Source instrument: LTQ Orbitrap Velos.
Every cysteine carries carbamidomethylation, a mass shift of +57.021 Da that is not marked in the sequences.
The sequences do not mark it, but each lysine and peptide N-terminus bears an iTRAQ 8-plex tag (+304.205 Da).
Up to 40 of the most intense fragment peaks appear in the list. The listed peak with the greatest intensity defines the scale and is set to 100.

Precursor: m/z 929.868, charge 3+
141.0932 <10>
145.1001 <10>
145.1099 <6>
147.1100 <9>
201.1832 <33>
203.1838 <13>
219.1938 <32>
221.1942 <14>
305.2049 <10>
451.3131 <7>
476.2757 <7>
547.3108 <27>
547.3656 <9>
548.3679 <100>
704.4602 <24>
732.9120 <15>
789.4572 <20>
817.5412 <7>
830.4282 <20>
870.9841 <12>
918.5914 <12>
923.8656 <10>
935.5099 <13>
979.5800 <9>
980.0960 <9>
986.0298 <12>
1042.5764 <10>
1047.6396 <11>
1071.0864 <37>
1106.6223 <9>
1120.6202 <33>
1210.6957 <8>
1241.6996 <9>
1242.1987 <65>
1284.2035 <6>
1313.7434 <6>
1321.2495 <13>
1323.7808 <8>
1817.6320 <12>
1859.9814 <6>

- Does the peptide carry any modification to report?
  The answer is no.

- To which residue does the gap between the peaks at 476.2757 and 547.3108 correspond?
  gap=71.0351; residue=alanine (A); residue mass=71.0371

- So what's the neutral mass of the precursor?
  By the relation M = (m/z − 1.00728) × 3, M is 2786.582 Da.

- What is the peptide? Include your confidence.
  GGGAPADTTKLYETLGVPK, 0.99

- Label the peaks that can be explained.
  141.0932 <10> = ?
145.1001 <10> = ?
145.1099 <6> = ?
147.1100 <9> = ?
201.1832 <33> = ?
203.1838 <13> = ?
219.1938 <32> = ?
221.1942 <14> = ?
305.2049 <10> = ?
451.3131 <7> = y1
476.2757 <7> = b3
547.3108 <27> = b4
547.3656 <9> = ?
548.3679 <100> = y2
704.4602 <24> = y4
732.9120 <15> = b10 2+
789.4572 <20> = b11 2+
817.5412 <7> = y5
830.4282 <20> = b7
870.9841 <12> = b12 2+
918.5914 <12> = y6
923.8656 <10> = precursor-H2O 3+
935.5099 <13> = b13 2+
979.5800 <9> = y12 2+
980.0960 <9> = y12 2+ isotope
986.0298 <12> = b14 2+
1042.5764 <10> = b15 2+
1047.6396 <11> = y7
1071.0864 <37> = b16 2+
1106.6223 <9> = ?
1120.6202 <33> = b17 2+
1210.6957 <8> = y8
1241.6996 <9> = ?
1242.1987 <65> = ?
1284.2035 <6> = ?
1313.7434 <6> = ?
1321.2495 <13> = ?
1323.7808 <8> = y9
1817.6320 <12> = ?
1859.9814 <6> = ?

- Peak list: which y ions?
  y1, y2, y4, y5, y6, y7, y8, y9 and y12.

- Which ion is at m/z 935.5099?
  m/z 935.5099 = b13 2+; the first 13 residues (GGGAPADTTKLYE), charge 2+.

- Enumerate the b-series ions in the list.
  b3, b4, b7, b10, b11, b12, b13, b14, b15, b16 and b17.